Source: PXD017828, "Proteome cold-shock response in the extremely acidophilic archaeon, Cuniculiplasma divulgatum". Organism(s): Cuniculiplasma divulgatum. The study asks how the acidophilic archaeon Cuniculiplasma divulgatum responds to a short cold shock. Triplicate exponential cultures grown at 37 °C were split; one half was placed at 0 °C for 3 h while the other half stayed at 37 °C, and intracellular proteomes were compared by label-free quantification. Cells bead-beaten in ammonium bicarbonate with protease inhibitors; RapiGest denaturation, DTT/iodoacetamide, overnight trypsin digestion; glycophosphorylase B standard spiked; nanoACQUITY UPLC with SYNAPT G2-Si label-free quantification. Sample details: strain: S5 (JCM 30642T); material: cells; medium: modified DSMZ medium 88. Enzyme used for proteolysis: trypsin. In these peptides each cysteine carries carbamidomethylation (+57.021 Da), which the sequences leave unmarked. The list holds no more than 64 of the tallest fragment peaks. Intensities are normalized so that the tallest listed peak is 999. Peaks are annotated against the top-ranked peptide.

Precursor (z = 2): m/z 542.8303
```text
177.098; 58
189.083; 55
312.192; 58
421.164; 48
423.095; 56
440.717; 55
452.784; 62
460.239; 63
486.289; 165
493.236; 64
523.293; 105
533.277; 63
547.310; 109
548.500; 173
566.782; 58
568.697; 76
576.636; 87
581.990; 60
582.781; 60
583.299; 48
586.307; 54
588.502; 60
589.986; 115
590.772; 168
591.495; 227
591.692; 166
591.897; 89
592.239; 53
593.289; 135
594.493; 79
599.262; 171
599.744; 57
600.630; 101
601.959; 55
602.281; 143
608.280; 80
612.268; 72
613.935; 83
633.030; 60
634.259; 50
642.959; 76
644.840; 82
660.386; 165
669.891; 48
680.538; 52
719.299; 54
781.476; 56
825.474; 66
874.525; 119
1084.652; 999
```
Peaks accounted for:
* 312.192 = b3
* 486.289 = y9++
* 660.386 = y6
* 874.525 = y8
* 1084.652 = prec
Leading candidate: LPTIIAMIGR (confidence 90%)
Mods: none; Elemental formula: C49H89N13O12S; Calculated mass: 1083.6474 Da; Precursor mass error: -1.3 ppm; Bonds covered: 4 of 9; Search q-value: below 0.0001; Precursor neutral mass: 1083.646 Da; Residues the ladder does not order: I5-R10